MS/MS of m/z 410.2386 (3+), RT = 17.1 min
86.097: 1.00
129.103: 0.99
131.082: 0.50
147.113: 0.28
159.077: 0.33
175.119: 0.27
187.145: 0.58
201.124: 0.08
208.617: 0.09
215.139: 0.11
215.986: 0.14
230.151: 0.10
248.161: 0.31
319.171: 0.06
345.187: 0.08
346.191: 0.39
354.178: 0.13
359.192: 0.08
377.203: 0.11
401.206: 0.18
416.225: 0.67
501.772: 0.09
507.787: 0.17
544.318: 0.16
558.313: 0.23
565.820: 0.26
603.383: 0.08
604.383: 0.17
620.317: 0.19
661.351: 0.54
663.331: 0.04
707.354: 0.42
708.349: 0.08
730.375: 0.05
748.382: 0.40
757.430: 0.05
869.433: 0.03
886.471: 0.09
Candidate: LTKENVKPSGR (prob. 0.99)
Modifications: none | Elemental formula: C52H93N17O17 | Monoisotopic mass: 1227.6935 Da | Share of listed intensity explained: 38% | Residues the ladder does not order: N5-V6, S9-G10
Peaks accounted for:
| m/z | ion |
|---|---|
| 175.119 | y1 |
| 319.171 | y3 |
| 416.225 | y4 |
| 208.617 | y4^2 |
| 544.318 | y5 |
| 757.430 | y7 |
| 886.471 | y8 |
| 507.787 | y9^2 |
| 558.313 | y10^2 |
| 215.139 | b2 |
| 869.433 | y8-NH3 |
| 187.145 | a2 |
| 359.192 | internal-TKE |
| 86.097 | imm(L/I) |

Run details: Sample source (organism): Mus musculus. Conditions of this sample: material: nuclear extract; extract: GFP-trap immunoprecipitate. The digestion used trypsin. Which instrument and fragmentation? Q Exactive HF-X and HCD.